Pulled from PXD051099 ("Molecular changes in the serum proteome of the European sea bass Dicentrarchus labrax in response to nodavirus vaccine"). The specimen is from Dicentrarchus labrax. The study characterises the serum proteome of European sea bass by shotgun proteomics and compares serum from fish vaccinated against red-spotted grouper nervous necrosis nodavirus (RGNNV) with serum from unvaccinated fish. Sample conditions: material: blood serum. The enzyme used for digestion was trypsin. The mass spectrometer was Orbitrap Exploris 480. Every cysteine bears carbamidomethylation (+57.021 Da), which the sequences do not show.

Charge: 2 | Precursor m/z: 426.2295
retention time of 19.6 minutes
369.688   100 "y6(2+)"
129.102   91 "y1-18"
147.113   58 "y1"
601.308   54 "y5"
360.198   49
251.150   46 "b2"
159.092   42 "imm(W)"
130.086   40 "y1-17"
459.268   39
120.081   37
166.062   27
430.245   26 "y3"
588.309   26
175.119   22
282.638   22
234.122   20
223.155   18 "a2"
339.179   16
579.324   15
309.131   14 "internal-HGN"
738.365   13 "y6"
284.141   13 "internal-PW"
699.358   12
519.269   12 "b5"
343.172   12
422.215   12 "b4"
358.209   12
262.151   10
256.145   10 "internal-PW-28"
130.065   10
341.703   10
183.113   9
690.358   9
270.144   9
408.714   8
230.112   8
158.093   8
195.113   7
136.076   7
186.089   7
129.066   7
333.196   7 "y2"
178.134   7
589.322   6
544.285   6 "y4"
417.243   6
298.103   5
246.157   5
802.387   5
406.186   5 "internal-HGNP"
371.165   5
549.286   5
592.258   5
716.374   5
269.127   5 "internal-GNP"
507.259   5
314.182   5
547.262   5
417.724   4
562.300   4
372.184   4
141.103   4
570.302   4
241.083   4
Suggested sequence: LHGNPWK (confidence 99%)
Mods: none
Molecular formula: C40H58N12O9
Theoretical neutral mass: 850.4450 Da
Precursor mass error: -0.6 ppm
Explained intensity: 53%
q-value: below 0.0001
Protein match: LRRCT domain-containing protein (A0A8P4KES8)
Measured neutral mass: 850.444 Da